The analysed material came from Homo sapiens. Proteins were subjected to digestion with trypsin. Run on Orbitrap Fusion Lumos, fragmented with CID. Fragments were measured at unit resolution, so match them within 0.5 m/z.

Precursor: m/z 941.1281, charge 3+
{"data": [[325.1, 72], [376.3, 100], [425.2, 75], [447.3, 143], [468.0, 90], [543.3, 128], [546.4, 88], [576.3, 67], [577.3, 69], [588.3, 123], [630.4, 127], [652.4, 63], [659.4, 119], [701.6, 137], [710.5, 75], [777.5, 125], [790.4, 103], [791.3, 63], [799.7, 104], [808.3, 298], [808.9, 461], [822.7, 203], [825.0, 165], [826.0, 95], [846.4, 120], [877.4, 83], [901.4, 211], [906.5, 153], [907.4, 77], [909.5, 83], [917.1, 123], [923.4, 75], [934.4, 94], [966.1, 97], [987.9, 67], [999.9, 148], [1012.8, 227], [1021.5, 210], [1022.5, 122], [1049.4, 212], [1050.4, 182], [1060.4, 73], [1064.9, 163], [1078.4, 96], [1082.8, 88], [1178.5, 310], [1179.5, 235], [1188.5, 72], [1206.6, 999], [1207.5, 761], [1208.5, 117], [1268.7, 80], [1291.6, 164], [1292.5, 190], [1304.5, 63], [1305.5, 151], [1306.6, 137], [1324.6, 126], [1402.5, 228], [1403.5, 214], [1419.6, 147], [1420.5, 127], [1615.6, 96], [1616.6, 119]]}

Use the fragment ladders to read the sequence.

For the precursor at m/z 941.1281 in charge state 3+, the neutral mass is 2820.362 Da.

y series, C-terminal residue first, counted from water plus a proton (19.018):
y 425.2: +406.2 = an unread stretch
y 588.3: +163.1 = Y
y 659.4: +71.1 = A
y 790.4: +131.0 = M
y 877.4: +87.0 = S
y 934.4: +57.0 = G
y 1049.4: +115.0 = D
y 1178.5: +129.1 = E
y 1291.6: +113.1 = L/I
y 1419.6: +128.0 = Q
y 1615.6: +196.0 = a gap that could be P + V
Mass difference, last y ion to MH+: 1205.8 = an unread stretch

b ladder from the N-terminus, baseline proton = 1.007:
b 543.3: +542.3 = an unread stretch
b 630.4: +87.1 = S
b 777.5: +147.1 = F
b 906.5: +129.0 = E
b 1021.5: +115.0 = D
b 1078.4: +56.9 = G
b 1206.6: +128.2 = Q

That gives <gap 542.3>SFEDGQ<gap 196.0>QLEDGSMAY<gap 406.2>; these steps do not settle the rest. Each L may be isoleucine.

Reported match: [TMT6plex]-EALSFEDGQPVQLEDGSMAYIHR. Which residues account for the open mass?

[TMT6plex]-EAL accounts for the 542.3 gap (calc. 542.327).
PV accounts for the 196.0 gap (calc. 196.121).
IHR accounts for the 406.2 gap (calc. 406.244).
Peptide mass: 2820.359 Da (calculated).

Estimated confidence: firm
Annotated peaks: y3 (425.2) | y8^2 or y12-H2O^3 (468.0) | b3 (543.3) | y4 (588.3) | b4 (630.4) | b10^2 (652.4) | y5 (659.4) | y12^2 (710.5) | b5 (777.5) | y6 (790.4) | y6+i (791.3) | y14^2 (808.3) | b13^2 (822.7) | y7 (877.4) | y16^2 (901.4) | b6 (906.5) | b6+i (907.4) | y8 (934.4) | b7 (1021.5) | b7+i (1022.5) | y9 (1049.4) | b8-H2O (1060.4) | b8 (1078.4) | y10 (1178.5) | y10+i (1179.5) | b9-H2O (1188.5) | b9 (1206.6) | b9+i (1207.5) | y11 (1291.6) | b22^2 (1324.6) | b11 or y12-NH3 (1402.5) | y12 (1419.6) | y12+i (1420.5) | y14 (1615.6) | y14+i (1616.6)